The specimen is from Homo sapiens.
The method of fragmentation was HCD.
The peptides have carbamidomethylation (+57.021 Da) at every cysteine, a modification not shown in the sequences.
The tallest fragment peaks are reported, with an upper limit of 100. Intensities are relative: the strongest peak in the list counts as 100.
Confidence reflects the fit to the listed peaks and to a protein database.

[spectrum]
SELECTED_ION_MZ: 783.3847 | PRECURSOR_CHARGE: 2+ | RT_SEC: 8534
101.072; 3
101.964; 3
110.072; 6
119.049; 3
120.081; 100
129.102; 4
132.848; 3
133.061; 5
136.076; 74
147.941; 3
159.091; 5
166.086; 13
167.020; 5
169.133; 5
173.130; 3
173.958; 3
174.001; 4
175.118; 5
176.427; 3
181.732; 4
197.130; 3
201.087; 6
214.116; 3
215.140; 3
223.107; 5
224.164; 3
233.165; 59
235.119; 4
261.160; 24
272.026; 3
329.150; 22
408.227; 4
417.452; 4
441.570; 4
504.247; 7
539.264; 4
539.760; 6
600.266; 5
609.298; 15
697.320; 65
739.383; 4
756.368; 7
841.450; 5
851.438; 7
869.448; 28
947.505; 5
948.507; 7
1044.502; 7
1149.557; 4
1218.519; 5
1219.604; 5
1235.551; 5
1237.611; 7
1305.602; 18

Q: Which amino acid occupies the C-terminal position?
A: Phenylalanine, F.

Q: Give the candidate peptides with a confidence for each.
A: FLSSSPHLPPSSYF (99%)

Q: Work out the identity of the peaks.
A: {"H immonium": 110.072, "F immonium": 120.081, "Y immonium": 136.076, "y1": 166.086, "a2": 233.165, "int PH": 235.119, "b2": 261.160, "y2": 329.150, "b5-H2O": 504.247, "y5": 600.266, "y6": 697.320, "b7": 756.368, "a8": 841.450, "b8-H2O": 851.438, "b8": 869.448, "y9": 1044.502, "b12-H2O": 1219.604, "b12": 1237.611, "y12": 1305.602}

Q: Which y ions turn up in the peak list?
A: y1, y2, y5, y6, y9 and y12.

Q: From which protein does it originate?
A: Tripeptidyl-peptidase 1 (TPP1, O14773), residues 429 to 442.

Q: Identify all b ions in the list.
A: b2, b7, b8 and b12.

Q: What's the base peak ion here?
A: The identity of the m/z 120.081 peak is F immonium: the immonium ion of phenylalanine.